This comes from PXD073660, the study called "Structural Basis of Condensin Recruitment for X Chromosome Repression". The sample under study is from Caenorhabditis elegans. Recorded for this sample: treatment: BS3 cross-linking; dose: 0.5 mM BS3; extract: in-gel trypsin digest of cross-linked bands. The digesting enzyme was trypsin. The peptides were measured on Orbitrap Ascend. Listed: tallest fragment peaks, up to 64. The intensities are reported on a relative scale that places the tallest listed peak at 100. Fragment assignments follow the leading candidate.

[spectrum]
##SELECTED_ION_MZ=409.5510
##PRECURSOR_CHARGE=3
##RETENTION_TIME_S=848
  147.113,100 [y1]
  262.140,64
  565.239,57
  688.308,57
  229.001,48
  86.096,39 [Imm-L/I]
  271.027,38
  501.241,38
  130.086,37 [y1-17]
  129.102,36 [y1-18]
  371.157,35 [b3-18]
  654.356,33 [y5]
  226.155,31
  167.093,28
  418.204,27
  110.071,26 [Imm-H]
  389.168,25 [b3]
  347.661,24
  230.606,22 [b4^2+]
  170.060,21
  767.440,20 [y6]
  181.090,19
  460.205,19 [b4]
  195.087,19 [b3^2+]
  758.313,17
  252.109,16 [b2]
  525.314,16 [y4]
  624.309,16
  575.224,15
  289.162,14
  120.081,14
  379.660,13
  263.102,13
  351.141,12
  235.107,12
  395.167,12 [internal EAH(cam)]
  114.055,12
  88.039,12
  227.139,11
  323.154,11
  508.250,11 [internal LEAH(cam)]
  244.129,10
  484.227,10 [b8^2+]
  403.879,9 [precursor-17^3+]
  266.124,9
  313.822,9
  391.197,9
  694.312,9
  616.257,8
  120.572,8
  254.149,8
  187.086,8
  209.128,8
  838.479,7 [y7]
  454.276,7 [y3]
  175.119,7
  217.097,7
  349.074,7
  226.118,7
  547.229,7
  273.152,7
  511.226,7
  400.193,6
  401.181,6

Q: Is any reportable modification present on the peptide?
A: Yes, as follows: carbamidomethylation on H8.

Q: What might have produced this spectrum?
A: HNHALEAH(cam)LK 0.90

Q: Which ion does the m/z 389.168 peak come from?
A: At m/z 389.168: b3, corresponding to the first 3 residues (HNH), charge 1+.

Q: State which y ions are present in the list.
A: y1, y3, y4, y5, y6 and y7.

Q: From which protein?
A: Chromosome condensation protein dpy-27 (dpy-27, P48996), residues 797 to 806.

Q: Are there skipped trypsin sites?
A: Zero missed sites.